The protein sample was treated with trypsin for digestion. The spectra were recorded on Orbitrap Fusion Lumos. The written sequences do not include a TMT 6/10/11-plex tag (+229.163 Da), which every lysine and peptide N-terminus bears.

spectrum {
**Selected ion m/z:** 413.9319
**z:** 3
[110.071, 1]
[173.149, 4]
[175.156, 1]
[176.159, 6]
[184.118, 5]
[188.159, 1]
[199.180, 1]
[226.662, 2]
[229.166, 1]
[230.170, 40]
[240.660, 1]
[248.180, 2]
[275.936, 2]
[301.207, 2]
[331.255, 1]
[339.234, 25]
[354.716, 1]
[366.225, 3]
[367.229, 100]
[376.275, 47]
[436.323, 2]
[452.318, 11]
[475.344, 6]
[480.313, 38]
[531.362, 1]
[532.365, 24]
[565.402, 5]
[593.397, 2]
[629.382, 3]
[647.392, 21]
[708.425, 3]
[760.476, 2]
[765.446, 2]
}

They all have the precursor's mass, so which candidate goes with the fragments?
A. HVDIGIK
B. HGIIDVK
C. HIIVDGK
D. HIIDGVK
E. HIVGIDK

D, namely HIIDGVK.

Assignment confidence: 0.99
Fragment assignments: 376.275 = y1; 475.344 = y2; 532.365 = y3; 647.392 = y4; 760.476 = y5; 367.229 = b1; 184.118 = b1++; 480.313 = b2; 240.660 = b2++; 593.397 = b3; 708.425 = b4; 354.716 = b4++; 765.446 = b5; 629.382 = y4-H2O; 339.234 = a1; 452.318 = a2; 565.402 = a3; 110.071 = imm. H; 230.170 = cleaved tag